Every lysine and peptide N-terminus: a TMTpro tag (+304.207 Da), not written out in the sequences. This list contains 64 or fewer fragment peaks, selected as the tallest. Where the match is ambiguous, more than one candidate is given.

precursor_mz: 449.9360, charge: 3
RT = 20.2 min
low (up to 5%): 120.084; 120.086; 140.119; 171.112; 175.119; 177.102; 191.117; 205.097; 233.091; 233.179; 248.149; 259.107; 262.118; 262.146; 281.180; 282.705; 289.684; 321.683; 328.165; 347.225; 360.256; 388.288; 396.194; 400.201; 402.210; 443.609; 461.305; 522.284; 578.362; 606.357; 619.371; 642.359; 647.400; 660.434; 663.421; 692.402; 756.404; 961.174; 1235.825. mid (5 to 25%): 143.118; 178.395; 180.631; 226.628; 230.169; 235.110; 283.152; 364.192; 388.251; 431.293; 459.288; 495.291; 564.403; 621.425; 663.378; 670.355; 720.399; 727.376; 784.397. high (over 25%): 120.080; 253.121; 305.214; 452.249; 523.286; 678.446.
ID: M[Oxidation]AFGGLK 99%
Elemental formula: C49[13C]14H104N10[15N]4O15S; Mass error: -1.2 ppm; Explained intensity: 71%; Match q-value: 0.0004; Protein: Cytochrome c isoform 1 (CYC1, P00044); Residues: 86-92; Order not fixed by the main ion series: L6-K7
Assigned peaks: F immonium at 120.080, b2+ at 523.286, b1+ at 452.249, y4+ at 678.446, cleaved tag at 305.214, a2+ at 495.291, b2-CH4SO+ at 459.288, b5+ at 784.397, b5-CH4SO+ at 720.399, GL-CO internal at 143.118, y3+ at 621.425, y2+ at 564.403, b4-CH4SO+ at 663.378, b3+ at 670.355, b4+ at 727.376, a3+ at 642.359, b3-CH4SO+ at 606.357, a5+ at 756.404, FG internal at 205.097, y2++ at 282.705, FGG internal at 262.118, FG-CO internal at 177.102, GL internal at 171.112, y4-H2O+ at 660.434

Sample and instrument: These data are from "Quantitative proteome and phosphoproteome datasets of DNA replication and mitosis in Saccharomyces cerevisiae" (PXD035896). The origin of the sample is Saccharomyces cerevisiae. The sample: strain: W303; material: cells; genotype: wild type; medium: YEPD (yeast extract, peptone, glucose); method: TMT isobaric labelling. Peptides were generated by digestion with trypsin. The fragmentation method was HCD.